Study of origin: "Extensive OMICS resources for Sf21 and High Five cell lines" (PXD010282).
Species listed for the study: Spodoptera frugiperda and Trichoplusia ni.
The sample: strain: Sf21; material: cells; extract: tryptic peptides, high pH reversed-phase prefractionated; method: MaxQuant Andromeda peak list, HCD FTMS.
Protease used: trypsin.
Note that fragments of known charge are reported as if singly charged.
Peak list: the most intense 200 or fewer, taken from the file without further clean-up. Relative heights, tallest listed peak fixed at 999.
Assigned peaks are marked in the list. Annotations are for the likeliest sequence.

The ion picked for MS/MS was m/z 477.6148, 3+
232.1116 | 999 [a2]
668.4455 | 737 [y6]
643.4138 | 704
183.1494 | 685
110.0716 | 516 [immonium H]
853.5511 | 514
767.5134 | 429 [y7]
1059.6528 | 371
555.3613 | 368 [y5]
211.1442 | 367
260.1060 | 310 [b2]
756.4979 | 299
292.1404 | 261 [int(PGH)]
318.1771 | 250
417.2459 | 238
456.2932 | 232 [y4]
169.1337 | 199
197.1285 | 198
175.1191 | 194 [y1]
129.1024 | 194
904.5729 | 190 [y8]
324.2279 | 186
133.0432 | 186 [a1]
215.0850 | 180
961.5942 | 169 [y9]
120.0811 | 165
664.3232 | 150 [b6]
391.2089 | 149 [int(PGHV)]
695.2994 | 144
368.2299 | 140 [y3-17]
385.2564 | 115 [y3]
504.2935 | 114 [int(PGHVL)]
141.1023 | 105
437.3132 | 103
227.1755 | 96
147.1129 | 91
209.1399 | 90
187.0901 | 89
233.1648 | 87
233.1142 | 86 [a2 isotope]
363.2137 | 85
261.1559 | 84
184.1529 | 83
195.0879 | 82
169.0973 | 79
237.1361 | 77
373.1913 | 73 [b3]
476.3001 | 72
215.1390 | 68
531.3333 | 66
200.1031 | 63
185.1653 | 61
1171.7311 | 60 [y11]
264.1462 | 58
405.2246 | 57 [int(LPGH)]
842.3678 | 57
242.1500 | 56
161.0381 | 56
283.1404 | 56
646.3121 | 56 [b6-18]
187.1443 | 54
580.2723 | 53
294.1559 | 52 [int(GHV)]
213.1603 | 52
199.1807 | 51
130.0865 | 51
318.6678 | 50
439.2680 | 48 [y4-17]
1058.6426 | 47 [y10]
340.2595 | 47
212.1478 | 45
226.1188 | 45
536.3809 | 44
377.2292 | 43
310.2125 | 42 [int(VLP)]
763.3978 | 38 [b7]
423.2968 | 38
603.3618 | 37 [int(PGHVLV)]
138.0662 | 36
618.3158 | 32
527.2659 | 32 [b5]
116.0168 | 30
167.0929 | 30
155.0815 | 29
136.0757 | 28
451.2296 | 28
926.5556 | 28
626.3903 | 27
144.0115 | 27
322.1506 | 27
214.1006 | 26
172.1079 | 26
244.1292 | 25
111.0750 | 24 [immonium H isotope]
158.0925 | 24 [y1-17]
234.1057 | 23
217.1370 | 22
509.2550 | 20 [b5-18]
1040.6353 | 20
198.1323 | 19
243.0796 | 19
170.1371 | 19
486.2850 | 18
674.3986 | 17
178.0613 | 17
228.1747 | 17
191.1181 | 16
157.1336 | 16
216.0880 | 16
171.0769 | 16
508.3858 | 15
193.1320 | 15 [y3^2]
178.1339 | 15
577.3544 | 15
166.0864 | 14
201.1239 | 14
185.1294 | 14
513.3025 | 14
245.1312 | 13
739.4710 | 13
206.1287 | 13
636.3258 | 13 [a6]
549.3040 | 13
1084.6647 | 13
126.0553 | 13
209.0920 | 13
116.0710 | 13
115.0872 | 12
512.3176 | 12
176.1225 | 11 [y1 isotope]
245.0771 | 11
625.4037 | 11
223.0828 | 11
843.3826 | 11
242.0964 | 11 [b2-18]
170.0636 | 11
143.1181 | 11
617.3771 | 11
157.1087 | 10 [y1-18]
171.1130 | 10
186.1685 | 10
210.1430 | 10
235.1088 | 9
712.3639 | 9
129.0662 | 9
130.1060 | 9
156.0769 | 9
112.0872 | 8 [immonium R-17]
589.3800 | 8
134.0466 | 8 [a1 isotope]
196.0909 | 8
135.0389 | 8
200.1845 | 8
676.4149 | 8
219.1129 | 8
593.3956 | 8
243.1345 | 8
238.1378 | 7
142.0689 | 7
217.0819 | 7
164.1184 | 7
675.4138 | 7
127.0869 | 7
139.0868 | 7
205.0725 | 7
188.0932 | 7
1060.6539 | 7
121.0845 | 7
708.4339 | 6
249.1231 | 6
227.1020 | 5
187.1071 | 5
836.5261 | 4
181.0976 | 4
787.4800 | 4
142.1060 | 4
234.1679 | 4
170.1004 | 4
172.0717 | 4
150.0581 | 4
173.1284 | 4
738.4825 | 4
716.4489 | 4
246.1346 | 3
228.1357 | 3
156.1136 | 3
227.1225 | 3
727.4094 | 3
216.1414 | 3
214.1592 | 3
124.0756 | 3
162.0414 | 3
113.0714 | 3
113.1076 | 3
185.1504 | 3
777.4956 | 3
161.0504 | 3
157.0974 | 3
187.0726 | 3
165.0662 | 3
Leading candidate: C[Carbamidomethyl]VLPGHVLVAPIR (50%); alternatively C[Carbamidomethyl]VIPGHVLVAPIR (50%)
Mass alone cannot separate the I and L versions.